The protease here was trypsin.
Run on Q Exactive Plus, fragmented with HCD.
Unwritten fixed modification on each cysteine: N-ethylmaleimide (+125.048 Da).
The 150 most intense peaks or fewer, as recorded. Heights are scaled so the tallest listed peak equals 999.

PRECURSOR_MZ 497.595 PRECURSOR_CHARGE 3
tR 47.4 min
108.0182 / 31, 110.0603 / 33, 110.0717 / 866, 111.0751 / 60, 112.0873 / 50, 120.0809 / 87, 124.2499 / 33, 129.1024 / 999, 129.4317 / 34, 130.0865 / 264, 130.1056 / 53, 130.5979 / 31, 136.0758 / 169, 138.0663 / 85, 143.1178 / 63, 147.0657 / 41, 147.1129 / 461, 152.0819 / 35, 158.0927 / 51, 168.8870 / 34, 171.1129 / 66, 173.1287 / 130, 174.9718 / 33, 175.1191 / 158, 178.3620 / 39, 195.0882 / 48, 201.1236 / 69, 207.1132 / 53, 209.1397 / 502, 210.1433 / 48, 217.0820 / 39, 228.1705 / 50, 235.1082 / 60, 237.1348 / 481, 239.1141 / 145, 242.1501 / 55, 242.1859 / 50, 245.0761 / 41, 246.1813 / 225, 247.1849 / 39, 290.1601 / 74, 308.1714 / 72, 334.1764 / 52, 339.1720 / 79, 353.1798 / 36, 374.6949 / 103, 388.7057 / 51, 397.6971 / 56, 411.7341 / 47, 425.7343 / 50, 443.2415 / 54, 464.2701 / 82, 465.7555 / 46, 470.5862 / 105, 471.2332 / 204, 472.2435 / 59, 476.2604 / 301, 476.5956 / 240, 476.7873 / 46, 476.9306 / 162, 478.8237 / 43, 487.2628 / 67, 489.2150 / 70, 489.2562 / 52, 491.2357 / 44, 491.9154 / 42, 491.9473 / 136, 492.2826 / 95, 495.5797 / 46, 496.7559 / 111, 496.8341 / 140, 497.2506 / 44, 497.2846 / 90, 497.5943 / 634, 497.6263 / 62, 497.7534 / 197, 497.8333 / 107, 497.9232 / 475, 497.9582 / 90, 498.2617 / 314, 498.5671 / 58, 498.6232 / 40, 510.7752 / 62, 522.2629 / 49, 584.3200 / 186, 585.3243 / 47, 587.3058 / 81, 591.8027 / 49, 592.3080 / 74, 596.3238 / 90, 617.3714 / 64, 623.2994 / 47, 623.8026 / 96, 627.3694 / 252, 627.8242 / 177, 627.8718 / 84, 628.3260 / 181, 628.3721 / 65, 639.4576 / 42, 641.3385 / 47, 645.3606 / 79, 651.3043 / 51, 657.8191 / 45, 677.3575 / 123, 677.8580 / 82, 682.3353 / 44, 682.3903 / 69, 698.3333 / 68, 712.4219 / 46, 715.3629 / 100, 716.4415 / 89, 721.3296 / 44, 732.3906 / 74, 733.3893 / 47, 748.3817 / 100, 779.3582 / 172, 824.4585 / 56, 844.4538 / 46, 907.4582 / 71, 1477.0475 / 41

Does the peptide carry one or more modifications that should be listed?
Yes - oxidation on M9.

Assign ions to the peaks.
147.1129 is y1, 246.1813 is y2, 522.2629 is y4, 651.3043 is y5, 779.3582 is y6, 907.4582 is y7, 510.7752 is y8^2, 592.3080 is y9^2, 627.8242 is y10^2, 677.3575 is y11^2, 237.1348 is b2, 308.1714 is b3, 471.2332 is b4, 584.3200 is b5, 712.4219 is b6, 623.2994 is b10^2, 129.1024 is y1-H2O, 130.0865 is y1-NH3, 228.1705 is y2-H2O, 587.3058 is y5-CH4SO, 715.3629 is y6-CH4SO, 645.3606 is y11-CH4SO^2, 290.1601 is b3-H2O, 411.7341 is b7-H2O^2, 476.2604 is b8-H2O^2, 209.1397 is a2, 443.2415 is a4, 491.9154 is p-NH3^3, 497.5943 is p^3, 143.1178 is internal VA-CO, 171.1129 is internal VA, 207.1132 is internal AY-CO, 235.1082 is internal AY, 242.1859 is internal LK, 334.1764 is internal VAY, 110.0717 is Imm-H, 136.0758 is Imm-Y, 111.0751 is Imm-H isotope, 130.1056 is y1-H2O isotope, 210.1433 is a2 isotope, 247.1849 is y2 isotope, 585.3243 is b5 isotope, 628.3260 is y10^2 isotope, 677.8580 is y11^2 isotope

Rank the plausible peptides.
HVAYLKQEM[Oxidation]EVK (very high)

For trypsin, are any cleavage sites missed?
It contains 1, located after K6.

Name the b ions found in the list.
b2, b3, b4, b5, b6 and b10.